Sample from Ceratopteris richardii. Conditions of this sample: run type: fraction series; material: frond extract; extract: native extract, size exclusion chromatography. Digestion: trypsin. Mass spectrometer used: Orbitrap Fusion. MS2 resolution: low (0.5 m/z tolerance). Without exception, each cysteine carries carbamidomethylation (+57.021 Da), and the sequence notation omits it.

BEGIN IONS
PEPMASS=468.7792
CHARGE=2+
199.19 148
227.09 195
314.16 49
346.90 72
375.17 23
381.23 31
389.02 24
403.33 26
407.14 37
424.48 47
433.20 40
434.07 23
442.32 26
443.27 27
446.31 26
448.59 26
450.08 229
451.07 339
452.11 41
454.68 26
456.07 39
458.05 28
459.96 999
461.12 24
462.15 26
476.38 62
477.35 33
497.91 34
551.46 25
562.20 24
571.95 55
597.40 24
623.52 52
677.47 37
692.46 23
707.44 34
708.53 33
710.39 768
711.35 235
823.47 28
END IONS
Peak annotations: 375.17 y3 | 476.38 y4 | 710.39 y6 | 823.47 y7 | 227.09 b2 | 314.16 b3 | 562.20 b5 | 692.46 y6-18 | 443.27 b4-18 | 199.19 a2 | 459.96 parent-18(2+) | 711.35 y6 isotope
Best hit: LLSFTLSR
Posterior probability: 99%
Modified residues: none | Molecular formula: C43H73N11O12 | Monoisotopic mass: 935.5440 Da | Matched intensity: 64% | Bonds covered: 5 of 7 | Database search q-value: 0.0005 | Taxon: Ceratopteris richardii | Neutral mass: 935.544 Da | Order taken from the database: L6-R8